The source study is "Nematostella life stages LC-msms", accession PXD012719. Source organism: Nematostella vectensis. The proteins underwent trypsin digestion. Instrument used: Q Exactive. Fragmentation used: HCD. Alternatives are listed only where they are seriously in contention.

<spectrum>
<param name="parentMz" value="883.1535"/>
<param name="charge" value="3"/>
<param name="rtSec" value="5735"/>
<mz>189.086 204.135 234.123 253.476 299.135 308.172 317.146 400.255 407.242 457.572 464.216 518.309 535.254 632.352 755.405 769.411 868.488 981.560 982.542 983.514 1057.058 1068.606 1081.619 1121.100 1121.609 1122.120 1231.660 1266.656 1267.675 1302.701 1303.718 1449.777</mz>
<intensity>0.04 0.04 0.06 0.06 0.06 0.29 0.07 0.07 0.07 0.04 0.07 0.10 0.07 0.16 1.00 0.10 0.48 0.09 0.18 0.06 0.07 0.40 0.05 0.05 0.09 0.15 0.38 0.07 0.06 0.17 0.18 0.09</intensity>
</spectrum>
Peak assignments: [(518.309, "y4"), (632.352, "y5"), (769.411, "y6"), (868.488, "y7"), (1266.656, "y11"), (1057.058, "y19 2+"), (1121.100, "y20 2+"), (1267.675, "y22 2+"), (308.172, "b2"), (407.242, "b3"), (1121.609, "y20 2+ isotope"), (1122.120, "y20 2+ 2nd isotope")]
ID: LH(cam)VKPSISTFTLGQVNVHNPFVR
Probability: 25%
Other candidates: (cam)-LHVKPSISTFTLGQVNVHNPFVR 15%
The peaks do not settle the modification site.